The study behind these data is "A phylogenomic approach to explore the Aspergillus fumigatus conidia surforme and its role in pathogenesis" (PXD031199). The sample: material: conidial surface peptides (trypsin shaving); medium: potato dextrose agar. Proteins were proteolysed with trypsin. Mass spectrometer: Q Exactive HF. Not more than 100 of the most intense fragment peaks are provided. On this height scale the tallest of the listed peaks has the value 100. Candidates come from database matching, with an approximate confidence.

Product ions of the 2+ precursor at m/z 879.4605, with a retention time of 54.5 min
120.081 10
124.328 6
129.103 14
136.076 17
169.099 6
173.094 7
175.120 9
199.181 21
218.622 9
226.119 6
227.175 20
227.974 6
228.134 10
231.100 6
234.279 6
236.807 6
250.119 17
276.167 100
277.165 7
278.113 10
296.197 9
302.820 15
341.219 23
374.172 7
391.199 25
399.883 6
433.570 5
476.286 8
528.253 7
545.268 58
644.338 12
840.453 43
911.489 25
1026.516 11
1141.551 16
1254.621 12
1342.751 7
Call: LLNYLDDAPVVPGDTR
Conf.: secure, 99%
Calculated monoisotopic mass: 1756.8996 Da
Intensity explained: 77%
Bonds covered: 12 of 15
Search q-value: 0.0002
Measured neutral mass: 1756.906 Da
Order not fixed by the main ion series: P9-V10, P12-G13
Fragment ions: {"Imm-Y": 136.076, "int. AP": 169.099, "y1": 175.120, "a2": 199.181, "b2": 227.175, "int. LN": 228.134, "int. NY-CO": 250.119, "y2": 276.167, "int. NY": 278.113, "int. PVV": 296.197, "b3": 341.219, "y3-NH3": 374.172, "y3": 391.199, "y5": 545.268, "y6": 644.338, "y8": 840.453, "y9": 911.489, "y10": 1026.516, "y11": 1141.551, "y12": 1254.621}